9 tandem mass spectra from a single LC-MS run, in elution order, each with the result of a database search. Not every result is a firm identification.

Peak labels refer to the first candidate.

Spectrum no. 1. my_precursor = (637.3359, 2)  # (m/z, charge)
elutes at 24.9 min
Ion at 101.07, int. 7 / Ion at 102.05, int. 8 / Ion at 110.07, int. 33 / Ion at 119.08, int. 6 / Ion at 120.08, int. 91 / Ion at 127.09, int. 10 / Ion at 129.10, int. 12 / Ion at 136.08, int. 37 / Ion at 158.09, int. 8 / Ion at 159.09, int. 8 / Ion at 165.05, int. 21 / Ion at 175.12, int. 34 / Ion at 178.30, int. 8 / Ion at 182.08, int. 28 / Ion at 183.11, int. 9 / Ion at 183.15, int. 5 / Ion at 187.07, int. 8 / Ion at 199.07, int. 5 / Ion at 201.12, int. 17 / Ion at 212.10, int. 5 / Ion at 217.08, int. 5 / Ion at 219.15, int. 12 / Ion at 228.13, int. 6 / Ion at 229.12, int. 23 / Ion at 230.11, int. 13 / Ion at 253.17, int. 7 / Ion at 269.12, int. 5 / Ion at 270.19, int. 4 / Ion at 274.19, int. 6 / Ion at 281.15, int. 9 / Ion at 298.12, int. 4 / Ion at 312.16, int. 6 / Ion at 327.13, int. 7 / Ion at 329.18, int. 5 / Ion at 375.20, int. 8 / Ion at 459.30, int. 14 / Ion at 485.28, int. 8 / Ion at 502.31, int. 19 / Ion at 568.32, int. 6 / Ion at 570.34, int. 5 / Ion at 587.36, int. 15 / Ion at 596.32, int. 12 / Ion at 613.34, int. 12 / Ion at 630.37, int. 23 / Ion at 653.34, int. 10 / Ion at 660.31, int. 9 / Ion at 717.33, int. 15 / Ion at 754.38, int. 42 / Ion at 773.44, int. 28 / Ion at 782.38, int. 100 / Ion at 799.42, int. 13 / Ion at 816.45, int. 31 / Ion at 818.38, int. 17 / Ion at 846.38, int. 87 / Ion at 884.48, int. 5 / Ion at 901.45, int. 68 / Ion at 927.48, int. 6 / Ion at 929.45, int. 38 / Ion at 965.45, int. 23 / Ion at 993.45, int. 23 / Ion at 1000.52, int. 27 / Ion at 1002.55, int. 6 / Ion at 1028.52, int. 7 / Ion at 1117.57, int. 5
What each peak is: y1 +R = 175.12, y2 +V = 274.19, y4 +GK(carb) = 502.31, y5 +Q = 630.37, y6 +W = 816.45, b2 +LD = 229.12, y1-17 = 158.09, y4-17 = 485.28, y5-17 = 613.34, y6-17 = 799.42, y7-17 = 927.48, y8-17 = 1028.52, b3-18 = 312.16, a2 = 201.12, imm. Q = 101.07, imm. W = 159.09
Ranking: {"LDTQWQGK(carb)VR": "90%"}

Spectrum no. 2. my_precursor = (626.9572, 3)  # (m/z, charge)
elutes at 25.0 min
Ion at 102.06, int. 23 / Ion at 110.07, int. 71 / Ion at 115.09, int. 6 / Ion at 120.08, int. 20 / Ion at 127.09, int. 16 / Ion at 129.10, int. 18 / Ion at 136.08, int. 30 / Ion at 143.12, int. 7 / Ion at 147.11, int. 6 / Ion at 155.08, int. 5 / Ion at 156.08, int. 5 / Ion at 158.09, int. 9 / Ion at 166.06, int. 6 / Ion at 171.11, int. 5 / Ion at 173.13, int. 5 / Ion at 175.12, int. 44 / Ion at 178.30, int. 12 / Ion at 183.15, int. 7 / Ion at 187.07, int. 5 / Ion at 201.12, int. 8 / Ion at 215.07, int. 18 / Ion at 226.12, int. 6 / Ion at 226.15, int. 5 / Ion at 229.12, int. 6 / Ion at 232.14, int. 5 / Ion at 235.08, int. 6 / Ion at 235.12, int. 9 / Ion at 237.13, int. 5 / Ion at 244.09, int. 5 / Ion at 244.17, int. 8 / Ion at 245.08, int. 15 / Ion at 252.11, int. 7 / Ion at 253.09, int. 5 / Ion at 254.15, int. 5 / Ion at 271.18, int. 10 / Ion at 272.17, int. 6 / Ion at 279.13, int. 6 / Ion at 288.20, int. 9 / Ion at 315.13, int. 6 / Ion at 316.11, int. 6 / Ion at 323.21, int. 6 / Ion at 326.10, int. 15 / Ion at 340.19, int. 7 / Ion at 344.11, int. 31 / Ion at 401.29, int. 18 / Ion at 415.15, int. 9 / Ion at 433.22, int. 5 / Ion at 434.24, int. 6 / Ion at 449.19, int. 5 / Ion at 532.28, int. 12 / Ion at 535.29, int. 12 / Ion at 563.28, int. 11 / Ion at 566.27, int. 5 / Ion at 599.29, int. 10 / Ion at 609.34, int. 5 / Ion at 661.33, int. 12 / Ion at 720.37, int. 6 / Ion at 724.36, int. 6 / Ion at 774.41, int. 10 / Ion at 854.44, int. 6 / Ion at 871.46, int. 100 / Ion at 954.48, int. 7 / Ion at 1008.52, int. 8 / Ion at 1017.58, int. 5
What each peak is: y1 +R = 175.12, y2 +G = 232.14, y4 +NS = 433.22, y5 +V = 532.28, y6 +E = 661.33, y7 +L = 774.41, y8 +P = 871.46, y9 +H = 1008.52, b2 +(fo)-AD = 215.07, b3 +E = 344.11, b4 +A = 415.15, y1-17 = 158.09, y8-17 = 854.44, b3-18 = 326.10, a2 = 187.07, a3 = 316.11, int(AV-28) = 143.12, int(AV) = 171.11, int(VE-28) = 201.12, int(VE) = 229.12, int(HP) = 235.12, int(EN) = 244.09, int(DE) = 245.08, int(NH) = 252.11, int(PLE) = 340.19, imm. E = 102.06, imm. H = 110.07
Ranking: {"(fo)-ADEAVENNHPLEVNSGR": "85%"}

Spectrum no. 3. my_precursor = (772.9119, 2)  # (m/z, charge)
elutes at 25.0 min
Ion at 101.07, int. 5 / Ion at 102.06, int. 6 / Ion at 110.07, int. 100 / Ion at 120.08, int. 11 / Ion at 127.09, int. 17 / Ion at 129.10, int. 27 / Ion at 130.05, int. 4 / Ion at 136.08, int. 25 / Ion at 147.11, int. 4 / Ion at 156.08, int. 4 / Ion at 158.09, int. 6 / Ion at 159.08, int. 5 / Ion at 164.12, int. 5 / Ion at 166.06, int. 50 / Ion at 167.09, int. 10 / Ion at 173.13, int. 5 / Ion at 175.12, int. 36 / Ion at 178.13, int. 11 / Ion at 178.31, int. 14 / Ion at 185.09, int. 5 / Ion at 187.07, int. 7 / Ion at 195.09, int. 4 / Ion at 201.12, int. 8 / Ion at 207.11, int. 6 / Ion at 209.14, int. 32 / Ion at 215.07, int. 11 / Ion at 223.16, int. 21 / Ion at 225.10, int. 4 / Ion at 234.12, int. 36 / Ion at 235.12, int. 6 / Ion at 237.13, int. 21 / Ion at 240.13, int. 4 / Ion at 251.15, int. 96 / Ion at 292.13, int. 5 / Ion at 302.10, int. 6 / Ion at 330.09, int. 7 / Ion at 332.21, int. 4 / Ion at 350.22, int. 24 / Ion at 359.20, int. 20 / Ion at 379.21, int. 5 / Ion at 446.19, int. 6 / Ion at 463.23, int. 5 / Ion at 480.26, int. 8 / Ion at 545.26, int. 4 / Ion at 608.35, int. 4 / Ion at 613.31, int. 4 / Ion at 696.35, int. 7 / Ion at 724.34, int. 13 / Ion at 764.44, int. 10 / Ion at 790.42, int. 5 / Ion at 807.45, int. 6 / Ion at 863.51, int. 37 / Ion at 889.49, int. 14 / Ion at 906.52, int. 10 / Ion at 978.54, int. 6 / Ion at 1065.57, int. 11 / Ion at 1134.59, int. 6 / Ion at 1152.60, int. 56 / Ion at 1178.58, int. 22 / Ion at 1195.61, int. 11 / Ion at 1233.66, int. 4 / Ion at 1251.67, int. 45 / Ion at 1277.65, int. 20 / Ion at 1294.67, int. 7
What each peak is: no ion series assigned
Ranking: not identified

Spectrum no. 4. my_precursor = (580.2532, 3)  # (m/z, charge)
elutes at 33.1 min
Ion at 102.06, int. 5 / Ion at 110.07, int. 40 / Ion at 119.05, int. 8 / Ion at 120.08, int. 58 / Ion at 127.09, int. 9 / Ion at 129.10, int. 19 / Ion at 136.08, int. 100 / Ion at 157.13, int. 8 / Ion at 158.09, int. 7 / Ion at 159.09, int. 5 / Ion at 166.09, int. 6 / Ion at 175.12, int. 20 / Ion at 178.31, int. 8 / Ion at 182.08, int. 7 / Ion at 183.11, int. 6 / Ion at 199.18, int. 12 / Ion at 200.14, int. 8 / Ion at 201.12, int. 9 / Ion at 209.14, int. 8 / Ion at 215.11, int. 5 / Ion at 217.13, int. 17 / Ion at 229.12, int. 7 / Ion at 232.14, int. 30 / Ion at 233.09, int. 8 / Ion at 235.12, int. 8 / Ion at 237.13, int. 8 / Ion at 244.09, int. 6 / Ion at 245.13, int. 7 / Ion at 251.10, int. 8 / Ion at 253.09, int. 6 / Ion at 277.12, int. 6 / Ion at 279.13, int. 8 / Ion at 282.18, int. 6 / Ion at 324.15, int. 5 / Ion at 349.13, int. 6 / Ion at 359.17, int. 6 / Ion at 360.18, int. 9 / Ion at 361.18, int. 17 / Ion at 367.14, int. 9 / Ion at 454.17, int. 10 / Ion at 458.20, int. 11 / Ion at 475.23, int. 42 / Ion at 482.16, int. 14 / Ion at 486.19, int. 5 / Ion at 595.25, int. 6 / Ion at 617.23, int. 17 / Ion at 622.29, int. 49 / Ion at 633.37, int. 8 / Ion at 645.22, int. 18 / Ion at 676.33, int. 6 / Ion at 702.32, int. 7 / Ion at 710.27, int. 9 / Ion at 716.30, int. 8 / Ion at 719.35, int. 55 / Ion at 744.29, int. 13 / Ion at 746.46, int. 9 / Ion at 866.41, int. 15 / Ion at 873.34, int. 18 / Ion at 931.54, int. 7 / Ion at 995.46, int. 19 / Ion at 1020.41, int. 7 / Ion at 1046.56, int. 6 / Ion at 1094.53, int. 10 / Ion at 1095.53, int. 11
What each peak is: y1 +R = 175.12, y2 +G = 232.14, y3 +E = 361.18, y4 +N = 475.23, y5 +F = 622.29, y6 +P = 719.35, y6^2 = 360.18, y7 +F = 866.41, y8 +E = 995.46, y9 +V = 1094.53, b5 = 645.22, b6 +V = 744.29, b7 +E = 873.34, b8 +F = 1020.41, y1-17 = 158.09, y2-17 = 215.11, y4-17 = 458.20, y6-17 = 702.32, a2 = 251.10, a5 = 617.23, a6 = 716.30, int(VE-28) = 201.12, int(HV-28) = 209.14, int(FP-28) = 217.13, int(VE) = 229.12, int(HV) = 237.13, int(NE) = 244.09, int(FP) = 245.13, int(EF) = 277.12, int(PFN) = 359.17, int(N(deam)NH) = 367.14, int(DN(deam)NH) = 482.16, imm. E = 102.06, imm. H = 110.07, imm. F = 120.08, imm. Y = 136.08, y9 13C = 1095.53
Ranking: {"YDN(deam)NHVEFPFNEGR": "50%", "YDNN(deam)HVEFPFNEGR": "45%"}
Same sequence; the site is what is uncertain.

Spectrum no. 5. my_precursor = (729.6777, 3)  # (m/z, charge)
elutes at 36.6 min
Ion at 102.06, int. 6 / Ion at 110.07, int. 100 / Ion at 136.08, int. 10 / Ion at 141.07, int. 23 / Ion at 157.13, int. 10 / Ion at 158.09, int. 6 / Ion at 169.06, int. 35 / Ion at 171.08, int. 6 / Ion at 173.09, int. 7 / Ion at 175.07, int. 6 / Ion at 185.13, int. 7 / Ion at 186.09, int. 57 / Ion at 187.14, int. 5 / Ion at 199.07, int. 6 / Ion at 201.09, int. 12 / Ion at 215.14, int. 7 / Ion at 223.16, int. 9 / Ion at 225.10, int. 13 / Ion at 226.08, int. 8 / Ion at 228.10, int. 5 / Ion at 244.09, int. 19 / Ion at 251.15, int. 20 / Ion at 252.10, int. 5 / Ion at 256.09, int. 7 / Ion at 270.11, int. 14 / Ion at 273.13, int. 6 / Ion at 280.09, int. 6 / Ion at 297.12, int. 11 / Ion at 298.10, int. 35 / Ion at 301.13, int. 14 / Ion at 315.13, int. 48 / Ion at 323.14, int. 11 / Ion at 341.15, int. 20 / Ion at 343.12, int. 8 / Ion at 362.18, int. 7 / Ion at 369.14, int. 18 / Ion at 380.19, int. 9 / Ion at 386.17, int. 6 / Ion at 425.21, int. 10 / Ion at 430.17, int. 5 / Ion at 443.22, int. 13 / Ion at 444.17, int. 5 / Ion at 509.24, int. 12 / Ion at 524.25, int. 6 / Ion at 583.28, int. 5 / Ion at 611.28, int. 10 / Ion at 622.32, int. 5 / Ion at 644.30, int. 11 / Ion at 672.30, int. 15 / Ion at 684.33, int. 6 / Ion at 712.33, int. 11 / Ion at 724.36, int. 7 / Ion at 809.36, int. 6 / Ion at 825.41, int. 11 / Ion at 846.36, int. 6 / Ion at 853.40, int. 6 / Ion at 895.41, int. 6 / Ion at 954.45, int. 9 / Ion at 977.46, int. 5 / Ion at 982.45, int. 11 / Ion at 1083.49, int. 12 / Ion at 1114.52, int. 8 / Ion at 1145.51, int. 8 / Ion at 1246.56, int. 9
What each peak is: y4 = 443.22, y8 = 977.46, y9 +H = 1114.52, b2 +AN = 186.09, b3 +E = 315.13, b4 +A = 386.17, y4-18 = 425.21, y7-18 = 846.36, b2-17 = 169.06, b3-18 = 297.12, b3-17 = 298.10, b4-17 = 369.14, a2 = 158.09, int(AL-28) = 157.13, int(EA-28) = 173.09, int(SS) = 175.07, int(AL) = 185.13, int(LT-28) = 187.14, int(EA) = 201.09, int(LT) = 215.14, int(LH-28) = 223.16, int(HS) = 225.10, int(NE-18) = 226.08, int(NE) = 244.09, int(LH) = 251.15, int(YH-28) = 273.13, int(YH) = 301.13, int(ELH-18) = 362.18, int(ELH) = 380.19, int(EYH) = 430.17, int(HLEE) = 509.24, imm. E = 102.06, imm. H = 110.07, imm. Y = 136.08
Ranking: {"ANEALTSGSELHLEEYHSSL": "90%"}

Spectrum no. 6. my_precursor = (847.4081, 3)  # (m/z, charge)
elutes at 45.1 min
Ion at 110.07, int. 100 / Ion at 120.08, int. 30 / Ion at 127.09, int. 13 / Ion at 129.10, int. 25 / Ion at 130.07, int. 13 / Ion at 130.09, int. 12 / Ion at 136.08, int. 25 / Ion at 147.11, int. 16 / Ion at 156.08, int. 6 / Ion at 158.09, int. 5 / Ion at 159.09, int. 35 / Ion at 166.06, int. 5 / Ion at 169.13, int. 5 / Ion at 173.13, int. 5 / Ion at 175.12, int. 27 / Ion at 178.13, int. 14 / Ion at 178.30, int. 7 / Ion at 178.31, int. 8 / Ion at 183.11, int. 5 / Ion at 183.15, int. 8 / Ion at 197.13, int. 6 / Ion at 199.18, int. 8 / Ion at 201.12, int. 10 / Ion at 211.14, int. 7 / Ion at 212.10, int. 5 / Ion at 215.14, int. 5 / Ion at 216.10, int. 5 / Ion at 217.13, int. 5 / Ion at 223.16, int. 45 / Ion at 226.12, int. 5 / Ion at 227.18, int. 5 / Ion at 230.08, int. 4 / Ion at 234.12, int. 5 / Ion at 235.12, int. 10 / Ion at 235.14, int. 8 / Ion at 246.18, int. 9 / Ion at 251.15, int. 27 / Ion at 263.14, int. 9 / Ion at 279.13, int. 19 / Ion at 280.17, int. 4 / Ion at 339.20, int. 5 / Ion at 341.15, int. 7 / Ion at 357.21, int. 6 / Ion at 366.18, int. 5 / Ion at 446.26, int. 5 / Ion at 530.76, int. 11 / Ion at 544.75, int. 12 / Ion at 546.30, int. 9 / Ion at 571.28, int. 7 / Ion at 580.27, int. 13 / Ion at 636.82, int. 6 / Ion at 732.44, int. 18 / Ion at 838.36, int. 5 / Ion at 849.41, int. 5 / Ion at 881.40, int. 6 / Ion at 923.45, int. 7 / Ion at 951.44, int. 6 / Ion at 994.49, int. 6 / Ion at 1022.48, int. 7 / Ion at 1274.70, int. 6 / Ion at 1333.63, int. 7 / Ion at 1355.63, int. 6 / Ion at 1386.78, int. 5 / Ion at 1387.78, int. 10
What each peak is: y1 +K = 147.11, y2 +V = 246.18, y4 +AE = 446.26, b2 +HI = 251.15, b3 +D = 366.18, b7 = 951.44, b8^2 +H = 544.75, b9^2 +A = 580.27, b10^2 +I = 636.82, b14^2 = 881.40, y1-18 = 129.10, y1-17 = 130.09, y3-18 = 357.21, a2 = 223.16, a7 = 923.45, int(DN) = 230.08, imm. H = 110.07, imm. F = 120.08, imm. W = 159.09
Ranking: {"HIDENRWHAIM(ox)IDNFWAEVK": "99%"}

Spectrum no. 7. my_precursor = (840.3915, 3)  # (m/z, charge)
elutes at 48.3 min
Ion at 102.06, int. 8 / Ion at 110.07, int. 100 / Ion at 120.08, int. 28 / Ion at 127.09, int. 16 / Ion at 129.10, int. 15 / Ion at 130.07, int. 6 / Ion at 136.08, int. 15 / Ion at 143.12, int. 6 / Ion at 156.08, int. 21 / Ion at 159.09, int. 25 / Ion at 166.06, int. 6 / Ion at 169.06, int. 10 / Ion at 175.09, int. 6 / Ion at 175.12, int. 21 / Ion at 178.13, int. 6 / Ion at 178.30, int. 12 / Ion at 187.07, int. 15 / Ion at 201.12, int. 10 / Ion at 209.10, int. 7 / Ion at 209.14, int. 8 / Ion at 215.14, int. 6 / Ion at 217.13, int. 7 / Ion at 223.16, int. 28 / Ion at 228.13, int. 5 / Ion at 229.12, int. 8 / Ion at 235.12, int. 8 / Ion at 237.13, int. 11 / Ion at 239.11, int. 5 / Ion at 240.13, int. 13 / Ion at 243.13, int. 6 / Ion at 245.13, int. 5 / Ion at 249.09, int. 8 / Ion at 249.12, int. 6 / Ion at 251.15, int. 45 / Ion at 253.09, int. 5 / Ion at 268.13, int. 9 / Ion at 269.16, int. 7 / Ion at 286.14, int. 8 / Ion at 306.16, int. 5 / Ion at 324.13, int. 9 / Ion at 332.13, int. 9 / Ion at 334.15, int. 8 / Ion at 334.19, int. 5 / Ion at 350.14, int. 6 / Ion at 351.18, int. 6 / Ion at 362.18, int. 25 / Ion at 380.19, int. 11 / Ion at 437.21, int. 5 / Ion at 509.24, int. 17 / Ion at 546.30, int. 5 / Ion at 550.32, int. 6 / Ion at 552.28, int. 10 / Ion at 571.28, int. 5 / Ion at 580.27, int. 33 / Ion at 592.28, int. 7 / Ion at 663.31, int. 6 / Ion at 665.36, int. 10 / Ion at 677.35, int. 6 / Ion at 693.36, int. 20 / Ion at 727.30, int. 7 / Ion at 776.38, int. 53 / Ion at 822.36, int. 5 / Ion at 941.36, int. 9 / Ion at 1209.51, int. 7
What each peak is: y1 +H = 156.08, y2 +L = 269.16, y5 +HAD = 592.28, y12 = 1209.51, b2 +EG = 187.07, b3 +V = 286.14, y2-18 = 251.15, y4-18 = 437.21, b2-18 = 169.06, b3-18 = 268.13, a1 = 102.06, int(HAD) = 324.13, int(NVH) = 351.18, imm. H = 110.07, imm. F = 120.08, imm. W = 159.09
Ranking: {"EGVEFWLNVHVTSGDDAAHADLH": "90%"}

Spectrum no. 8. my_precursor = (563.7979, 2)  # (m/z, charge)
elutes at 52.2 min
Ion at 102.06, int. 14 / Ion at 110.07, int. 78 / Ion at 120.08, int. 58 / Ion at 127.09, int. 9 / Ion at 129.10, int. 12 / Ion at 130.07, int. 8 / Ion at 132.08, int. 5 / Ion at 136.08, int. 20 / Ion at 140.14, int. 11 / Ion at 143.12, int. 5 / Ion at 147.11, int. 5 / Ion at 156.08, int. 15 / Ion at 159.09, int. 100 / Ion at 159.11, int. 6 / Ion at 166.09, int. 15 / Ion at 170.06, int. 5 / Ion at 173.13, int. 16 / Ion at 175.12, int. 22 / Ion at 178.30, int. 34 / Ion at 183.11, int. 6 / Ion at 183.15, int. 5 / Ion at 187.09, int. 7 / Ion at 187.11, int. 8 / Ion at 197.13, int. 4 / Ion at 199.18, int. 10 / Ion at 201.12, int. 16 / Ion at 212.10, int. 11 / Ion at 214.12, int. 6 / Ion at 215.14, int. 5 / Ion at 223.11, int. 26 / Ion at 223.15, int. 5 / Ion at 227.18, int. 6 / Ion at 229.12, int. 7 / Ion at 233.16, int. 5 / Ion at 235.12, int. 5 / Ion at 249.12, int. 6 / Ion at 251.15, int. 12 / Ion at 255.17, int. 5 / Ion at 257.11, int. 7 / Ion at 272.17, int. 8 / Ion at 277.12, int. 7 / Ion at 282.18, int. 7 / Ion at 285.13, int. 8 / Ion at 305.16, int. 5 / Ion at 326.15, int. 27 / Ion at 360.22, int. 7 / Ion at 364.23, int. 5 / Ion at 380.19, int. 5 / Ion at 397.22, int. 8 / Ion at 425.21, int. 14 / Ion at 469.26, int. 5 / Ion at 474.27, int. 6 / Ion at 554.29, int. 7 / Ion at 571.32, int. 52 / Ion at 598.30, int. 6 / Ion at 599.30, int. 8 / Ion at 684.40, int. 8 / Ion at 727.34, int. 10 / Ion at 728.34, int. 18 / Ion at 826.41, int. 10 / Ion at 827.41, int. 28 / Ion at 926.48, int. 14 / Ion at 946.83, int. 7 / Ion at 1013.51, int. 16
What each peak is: y1 +R = 175.12, y3 +FF = 469.26, y4 +E = 598.30, y5 +E = 727.34, y6 +V = 826.41, b2 +LS = 201.12, y2-17 = 305.16, b2-18 = 183.11, b3-18 = 282.18, a2 = 173.13, precursor-18^2 = 554.29, imm. E = 102.06, imm. F = 120.08, y4 13C = 599.30, y5 13C = 728.34, y6 13C = 827.41
Ranking: {"LSVVEEFFR isolated at M+1": "90%"}

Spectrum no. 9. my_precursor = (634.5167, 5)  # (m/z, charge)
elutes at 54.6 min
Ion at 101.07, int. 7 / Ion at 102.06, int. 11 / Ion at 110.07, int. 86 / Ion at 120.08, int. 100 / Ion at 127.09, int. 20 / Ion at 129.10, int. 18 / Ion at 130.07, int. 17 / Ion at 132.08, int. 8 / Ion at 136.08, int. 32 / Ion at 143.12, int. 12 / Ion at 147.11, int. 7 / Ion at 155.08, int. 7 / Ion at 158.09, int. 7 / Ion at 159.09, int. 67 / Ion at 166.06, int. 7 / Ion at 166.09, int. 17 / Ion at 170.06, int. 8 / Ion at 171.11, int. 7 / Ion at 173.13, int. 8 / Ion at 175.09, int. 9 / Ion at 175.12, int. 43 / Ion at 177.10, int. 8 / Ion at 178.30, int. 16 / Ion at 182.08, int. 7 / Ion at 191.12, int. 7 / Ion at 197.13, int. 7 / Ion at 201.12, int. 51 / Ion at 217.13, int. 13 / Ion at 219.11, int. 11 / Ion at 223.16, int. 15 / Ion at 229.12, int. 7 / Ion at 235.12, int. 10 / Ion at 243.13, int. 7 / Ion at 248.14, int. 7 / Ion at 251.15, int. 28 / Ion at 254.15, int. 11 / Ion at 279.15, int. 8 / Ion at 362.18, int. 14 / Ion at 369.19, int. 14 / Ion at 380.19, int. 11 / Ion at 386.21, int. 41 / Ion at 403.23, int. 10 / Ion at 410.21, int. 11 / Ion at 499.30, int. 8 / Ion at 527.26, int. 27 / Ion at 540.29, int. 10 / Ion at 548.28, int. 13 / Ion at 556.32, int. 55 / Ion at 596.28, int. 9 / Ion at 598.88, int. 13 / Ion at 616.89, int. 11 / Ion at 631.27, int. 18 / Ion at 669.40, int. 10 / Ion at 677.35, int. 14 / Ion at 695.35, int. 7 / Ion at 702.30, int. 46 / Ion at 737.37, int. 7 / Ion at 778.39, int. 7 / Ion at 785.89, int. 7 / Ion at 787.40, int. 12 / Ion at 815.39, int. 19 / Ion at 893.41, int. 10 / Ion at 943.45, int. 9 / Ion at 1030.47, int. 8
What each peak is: y1 +R = 175.12, y3 +PN = 386.21, y4 +L = 499.30, y5 +G = 556.32, y6 +L = 669.40, b5 = 631.27, b6 +A = 702.30, b7 +I = 815.39, b8 +Q = 943.45, y1-17 = 158.09, y3-17 = 369.19, y13-17^2 = 737.37, a7 = 787.40, int(LG-28) = 143.12, int(LG) = 171.11, int(SL-28) = 173.13, int(SL) = 201.12, int(LH-28) = 223.16, int(EL) = 243.13, int(LH) = 251.15, int(ELH-18) = 362.18, int(ELH) = 380.19, imm. Q = 101.07, imm. E = 102.06, imm. H = 110.07, imm. F = 120.08
Ranking: {"DRTEEAIQQGK(carb)ELHIEEFESSLGLPNR": "30%"}

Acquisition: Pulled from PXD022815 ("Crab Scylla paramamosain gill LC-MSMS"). The sample material stems from Scylla paramamosain. Protease for the digest: trypsin. Instrument = Orbitrap Fusion Lumos; fragmentation = HCD.